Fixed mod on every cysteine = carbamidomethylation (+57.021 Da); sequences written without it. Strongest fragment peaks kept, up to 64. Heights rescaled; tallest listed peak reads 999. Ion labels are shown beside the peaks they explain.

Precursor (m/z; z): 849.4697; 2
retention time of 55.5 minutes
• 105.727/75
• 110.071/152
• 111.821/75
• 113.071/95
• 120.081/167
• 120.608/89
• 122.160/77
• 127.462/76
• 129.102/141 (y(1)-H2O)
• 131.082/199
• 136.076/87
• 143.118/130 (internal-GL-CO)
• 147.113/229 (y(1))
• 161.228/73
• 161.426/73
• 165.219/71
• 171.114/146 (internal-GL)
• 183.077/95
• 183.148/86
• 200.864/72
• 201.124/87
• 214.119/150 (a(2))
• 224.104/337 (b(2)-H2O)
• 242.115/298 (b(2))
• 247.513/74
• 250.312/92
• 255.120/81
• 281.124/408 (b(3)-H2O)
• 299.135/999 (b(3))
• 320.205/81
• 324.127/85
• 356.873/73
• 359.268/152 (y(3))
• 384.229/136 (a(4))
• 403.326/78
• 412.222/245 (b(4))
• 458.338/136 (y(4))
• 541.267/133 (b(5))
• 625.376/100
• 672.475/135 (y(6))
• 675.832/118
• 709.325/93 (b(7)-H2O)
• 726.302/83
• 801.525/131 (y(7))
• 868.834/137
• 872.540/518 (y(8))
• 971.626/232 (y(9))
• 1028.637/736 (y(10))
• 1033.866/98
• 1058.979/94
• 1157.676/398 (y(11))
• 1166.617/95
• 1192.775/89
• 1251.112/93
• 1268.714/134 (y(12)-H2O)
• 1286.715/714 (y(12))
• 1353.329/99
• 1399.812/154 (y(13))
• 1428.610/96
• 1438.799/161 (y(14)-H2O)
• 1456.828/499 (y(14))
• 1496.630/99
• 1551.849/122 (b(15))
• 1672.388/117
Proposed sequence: [Acetyl]-AQGLEEGVAETLVLVK
Conf.: 99%
Other contenders: none
Modified residues: acetylation on the N-terminus | Formula: C75H128N18O26 | Calculated mass: 1696.9247 Da | Precursor error: +0.1 ppm | Matched intensity: 68% | Source protein: Inactive tyrosine-protein kinase 7 (PTK7, Q13308) | Organism: Homo sapiens | Measured neutral mass: 1696.925 Da | Residues whose order the peaks leave open: A1-Q2, T11-L12, L14-V15

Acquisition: The sample originates from Homo sapiens. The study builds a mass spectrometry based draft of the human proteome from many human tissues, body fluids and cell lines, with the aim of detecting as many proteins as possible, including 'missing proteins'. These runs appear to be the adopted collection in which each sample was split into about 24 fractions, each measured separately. The proteins had been digested by trypsin. The fragmentation method was HCD.